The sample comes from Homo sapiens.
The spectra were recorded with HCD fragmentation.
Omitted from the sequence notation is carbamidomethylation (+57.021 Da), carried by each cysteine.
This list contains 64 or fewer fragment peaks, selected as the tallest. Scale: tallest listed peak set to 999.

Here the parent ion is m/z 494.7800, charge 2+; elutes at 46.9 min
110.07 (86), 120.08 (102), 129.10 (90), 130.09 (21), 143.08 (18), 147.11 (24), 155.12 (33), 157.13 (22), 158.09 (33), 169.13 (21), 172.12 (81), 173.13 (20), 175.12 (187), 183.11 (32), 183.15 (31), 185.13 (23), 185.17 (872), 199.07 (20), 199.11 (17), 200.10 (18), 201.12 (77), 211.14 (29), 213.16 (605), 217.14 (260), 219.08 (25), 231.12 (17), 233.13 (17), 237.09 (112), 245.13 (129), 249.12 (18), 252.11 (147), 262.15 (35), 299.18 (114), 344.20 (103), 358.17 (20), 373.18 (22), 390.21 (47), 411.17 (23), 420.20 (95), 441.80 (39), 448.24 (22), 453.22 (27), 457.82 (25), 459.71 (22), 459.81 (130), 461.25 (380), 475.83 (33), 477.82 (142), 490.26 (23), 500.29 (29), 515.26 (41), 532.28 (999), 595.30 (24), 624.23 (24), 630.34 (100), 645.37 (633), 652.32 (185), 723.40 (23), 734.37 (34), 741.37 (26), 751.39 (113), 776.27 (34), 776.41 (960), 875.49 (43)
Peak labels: 143.08: internal AA | 157.13: internal LA-CO | 158.09: y1-NH3 | 175.12: y1 | 185.13: internal LA | 185.17: a2 | 200.10: internal AQ | 213.16: b2 | 217.14: internal ML-CO | 231.12: internal VM | 245.13: internal ML | 262.15: y2 | 344.20: b3 | 373.18: y3-NH3 | 390.21: y3 | 461.25: y4 | 515.26: y5-NH3 | 532.28: y5 | 645.37: y6 | 776.41: y7 | 875.49: y8
Best hit: LVMLAAQSR (fairly high)
PTMs: none; Monoisotopic mass: 987.5535 Da; Share of listed intensity explained: 70%; Protein: FAST kinase domain-containing protein 4 (TBRG4, Q969Z0); Location: 262-270; Residues the ladder does not order: none